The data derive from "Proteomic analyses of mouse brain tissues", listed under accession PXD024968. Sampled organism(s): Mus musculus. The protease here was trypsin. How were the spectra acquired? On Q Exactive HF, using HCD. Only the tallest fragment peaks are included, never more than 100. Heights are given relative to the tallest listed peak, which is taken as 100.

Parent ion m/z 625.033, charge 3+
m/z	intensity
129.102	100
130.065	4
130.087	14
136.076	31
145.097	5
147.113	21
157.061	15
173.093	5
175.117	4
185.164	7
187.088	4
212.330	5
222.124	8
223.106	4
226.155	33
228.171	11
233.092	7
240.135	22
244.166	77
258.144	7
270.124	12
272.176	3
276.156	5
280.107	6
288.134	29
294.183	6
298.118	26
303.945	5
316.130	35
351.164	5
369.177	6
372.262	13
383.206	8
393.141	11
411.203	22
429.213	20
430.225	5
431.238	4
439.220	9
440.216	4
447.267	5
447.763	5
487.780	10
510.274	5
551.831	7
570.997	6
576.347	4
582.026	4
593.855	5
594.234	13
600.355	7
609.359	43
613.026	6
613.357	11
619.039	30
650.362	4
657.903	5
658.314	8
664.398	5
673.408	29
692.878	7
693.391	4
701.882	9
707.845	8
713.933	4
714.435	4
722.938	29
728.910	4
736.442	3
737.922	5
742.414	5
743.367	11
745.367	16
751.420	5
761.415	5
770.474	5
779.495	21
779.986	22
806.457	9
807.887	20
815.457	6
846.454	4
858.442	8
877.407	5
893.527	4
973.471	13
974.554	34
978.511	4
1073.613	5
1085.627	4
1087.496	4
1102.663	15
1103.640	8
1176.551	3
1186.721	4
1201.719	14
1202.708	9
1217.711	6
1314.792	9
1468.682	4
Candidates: {"EWLVKPIRDQHVKPK": "99%"}
Modifications: none | Molecular formula: C87H141N25O21 | Bonds covered: 9 of 14 | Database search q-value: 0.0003 | Protein's organism: Mus musculus | Measured neutral mass: 1872.077 Da
Labelled peaks: 147.113 [y(1)] | 244.166 [y(2)] | 372.262 [y(3)] | 736.442 [y(6)] | 1217.711 [y(10)] | 609.359 [y(10)++] | 673.408 [y(11)++] | 722.938 [y(12)++] | 316.130 [b(2)] | 429.213 [b(3)] | 701.882 [b(11)++] | 751.420 [b(12)++] | 815.457 [b(13)++] | 129.102 [y(1)-H2O] | 130.087 [y(1)-NH3] | 226.155 [y(2)-H2O] | 1103.640 [y(9)-NH3] | 551.831 [y(9)-H2O++] | 600.355 [y(10)-H2O++] | 664.398 [y(11)-H2O++] | 713.933 [y(12)-H2O++] | 714.435 [y(12)-NH3++] | 770.474 [y(13)-H2O++] | 298.118 [b(2)-H2O] | 411.203 [b(3)-H2O] | 510.274 [b(4)-H2O] | 692.878 [b(11)-H2O++] | 742.414 [b(12)-H2O++] | 806.457 [b(13)-H2O++] | 288.134 [a(2)] | 228.171 [internal VK]